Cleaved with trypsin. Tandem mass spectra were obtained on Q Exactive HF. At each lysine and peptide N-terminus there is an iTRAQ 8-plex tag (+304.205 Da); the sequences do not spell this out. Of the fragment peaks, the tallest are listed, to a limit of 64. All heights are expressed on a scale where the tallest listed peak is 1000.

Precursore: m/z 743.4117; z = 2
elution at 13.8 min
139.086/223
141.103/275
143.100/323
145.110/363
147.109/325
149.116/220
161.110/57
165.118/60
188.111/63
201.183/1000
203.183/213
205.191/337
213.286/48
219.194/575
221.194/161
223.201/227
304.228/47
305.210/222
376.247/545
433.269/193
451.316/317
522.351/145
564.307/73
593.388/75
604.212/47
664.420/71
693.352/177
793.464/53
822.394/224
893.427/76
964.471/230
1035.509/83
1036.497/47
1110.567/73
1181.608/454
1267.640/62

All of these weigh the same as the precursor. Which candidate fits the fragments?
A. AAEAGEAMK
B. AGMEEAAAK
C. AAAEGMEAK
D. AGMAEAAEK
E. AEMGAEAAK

Best fit: B

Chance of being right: 99%
Interpreted peaks: 305.210 is whole tag; 376.247 is b1; 433.269 is b2; 451.316 is y1; 522.351 is y2; 564.307 is b3; 593.388 is y3; 664.420 is y4; 693.352 is b4; 793.464 is y5; 822.394 is b5; 893.427 is b6; 964.471 is b7; 1035.509 is b8; 1110.567 is y8